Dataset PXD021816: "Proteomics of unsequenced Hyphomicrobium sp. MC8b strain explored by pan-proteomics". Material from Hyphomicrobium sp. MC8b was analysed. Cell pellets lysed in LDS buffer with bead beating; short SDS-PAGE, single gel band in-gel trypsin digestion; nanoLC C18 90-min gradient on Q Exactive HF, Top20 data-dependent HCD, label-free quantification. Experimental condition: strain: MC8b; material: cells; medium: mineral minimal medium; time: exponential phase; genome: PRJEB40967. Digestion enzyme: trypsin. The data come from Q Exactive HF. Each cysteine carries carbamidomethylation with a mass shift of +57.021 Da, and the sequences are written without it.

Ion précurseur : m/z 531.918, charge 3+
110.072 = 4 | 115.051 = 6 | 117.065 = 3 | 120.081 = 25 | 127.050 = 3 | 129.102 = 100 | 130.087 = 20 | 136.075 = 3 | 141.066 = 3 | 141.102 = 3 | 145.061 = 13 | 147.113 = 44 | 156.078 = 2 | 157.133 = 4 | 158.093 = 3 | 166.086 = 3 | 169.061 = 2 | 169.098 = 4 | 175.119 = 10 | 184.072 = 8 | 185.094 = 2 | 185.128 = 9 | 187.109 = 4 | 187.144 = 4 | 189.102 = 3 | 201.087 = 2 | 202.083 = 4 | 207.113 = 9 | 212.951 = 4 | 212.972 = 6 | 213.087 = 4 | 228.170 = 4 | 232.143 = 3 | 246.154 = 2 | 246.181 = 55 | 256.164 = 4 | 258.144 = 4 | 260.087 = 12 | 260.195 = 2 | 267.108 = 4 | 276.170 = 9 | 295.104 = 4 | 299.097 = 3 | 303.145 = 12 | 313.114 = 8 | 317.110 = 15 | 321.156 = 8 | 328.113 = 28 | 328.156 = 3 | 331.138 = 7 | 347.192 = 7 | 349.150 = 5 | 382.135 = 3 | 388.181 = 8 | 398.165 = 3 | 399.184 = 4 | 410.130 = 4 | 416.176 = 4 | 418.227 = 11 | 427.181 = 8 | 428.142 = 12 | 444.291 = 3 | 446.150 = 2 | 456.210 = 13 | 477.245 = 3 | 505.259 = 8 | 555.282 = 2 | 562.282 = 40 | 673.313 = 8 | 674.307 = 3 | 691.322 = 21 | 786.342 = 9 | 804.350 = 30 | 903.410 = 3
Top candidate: GGSFKPDDVEGSGDVK - secure, 99%
Modifications: none; Elemental formula: C67H104N18O27; Calculated mass: 1592.7318 Da; Matched intensity: 74%; Neutral mass: 1592.732 Da; Stretches of unproven order: P6-D8, G13-D14
Assigned peaks: {"b2": 115.051, "int(GS-CO)": 117.065, "imm. F": 120.081, "int(GS-H2O)": 127.050, "y1-H2O": 129.102, "y1-NH3": 130.087, "int(GS)": 145.061, "y1": 147.113, "b3-H2O": 184.072, "int(PD-CO)": 185.094, "b3": 202.083, "int(PD)": 213.087, "y2-H2O": 228.170, "y2": 246.181, "int(SGD)": 260.087, "int(FK)": 276.170, "int(GSGD)": 317.110, "a4": 321.156, "int(PDD)": 328.113, "b4-H2O": 331.138, "b4": 349.150, "y4": 418.227, "int(PDDV)": 427.181, "int(KPDD)": 456.210, "b5": 477.245, "y5": 505.259, "y6": 562.282, "y7-H2O": 673.313, "y7-NH3": 674.307, "y7": 691.322, "b8-H2O": 786.342, "b8": 804.350, "b9": 903.410}